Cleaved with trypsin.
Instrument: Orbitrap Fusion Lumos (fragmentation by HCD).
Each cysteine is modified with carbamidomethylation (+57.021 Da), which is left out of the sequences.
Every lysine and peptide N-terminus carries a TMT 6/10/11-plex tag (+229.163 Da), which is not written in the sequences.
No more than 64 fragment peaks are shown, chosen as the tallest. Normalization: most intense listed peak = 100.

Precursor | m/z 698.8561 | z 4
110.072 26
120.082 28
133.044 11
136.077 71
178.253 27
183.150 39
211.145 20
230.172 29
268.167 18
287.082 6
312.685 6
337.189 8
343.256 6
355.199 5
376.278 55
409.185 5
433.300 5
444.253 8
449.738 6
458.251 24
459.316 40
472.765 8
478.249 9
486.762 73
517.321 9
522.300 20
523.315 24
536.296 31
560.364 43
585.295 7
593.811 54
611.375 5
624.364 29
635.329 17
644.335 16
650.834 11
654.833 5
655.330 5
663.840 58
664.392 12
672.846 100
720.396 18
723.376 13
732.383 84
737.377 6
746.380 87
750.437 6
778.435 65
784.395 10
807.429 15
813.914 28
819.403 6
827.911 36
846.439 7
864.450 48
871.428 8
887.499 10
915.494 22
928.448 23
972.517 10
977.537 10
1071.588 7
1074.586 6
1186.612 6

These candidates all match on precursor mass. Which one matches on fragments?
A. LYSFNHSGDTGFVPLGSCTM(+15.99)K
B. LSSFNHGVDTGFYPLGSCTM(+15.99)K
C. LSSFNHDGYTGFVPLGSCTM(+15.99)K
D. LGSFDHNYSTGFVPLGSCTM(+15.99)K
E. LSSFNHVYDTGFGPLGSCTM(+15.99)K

B; LSSFNHGVDTGFYPLGSCTM(+15.99)K.

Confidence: very strong
Labelled peaks: 110.072 -> immonium H, 120.082 -> immonium F, 133.044 -> immonium C(cam), 136.077 -> immonium Y, 183.150 -> internal PL-CO, 211.145 -> internal PL, 230.172 -> whole tag, 268.167 -> internal PLG, 312.685 -> y3(2+), 343.256 -> b1, 355.199 -> internal PLGS, 376.278 -> y1, 409.185 -> internal HGVD, 449.738 -> b6-NH3(2+), 458.251 -> b6(2+), 459.316 -> y2-CH4SO, 478.249 -> b7-NH3(2+), 486.762 -> b7(2+), 517.321 -> b3, 523.315 -> y2, 536.296 -> b8(2+), 560.364 -> y3-CH4SO, 585.295 -> b9-NH3(2+), 593.811 -> b9(2+), 624.364 -> y3, 635.329 -> b10-H2O(2+), 644.335 -> b10(2+), 663.840 -> b11-H2O(2+), 664.392 -> b4, 672.846 -> b11(2+), 720.396 -> y4-CH4SO, 737.377 -> b12-H2O(2+), 746.380 -> b12(2+), 750.437 -> a5, 778.435 -> b5, 784.395 -> y4, 807.429 -> y5-CH4SO, 819.403 -> b13-NH3(2+), 827.911 -> b13(2+), 864.450 -> y6-CH4SO, 871.428 -> y5, 887.499 -> a6, 915.494 -> b6, 928.448 -> y6, 972.517 -> b7, 977.537 -> y7-CH4SO, 1071.588 -> b8, 1074.586 -> y8-CH4SO, 1186.612 -> b9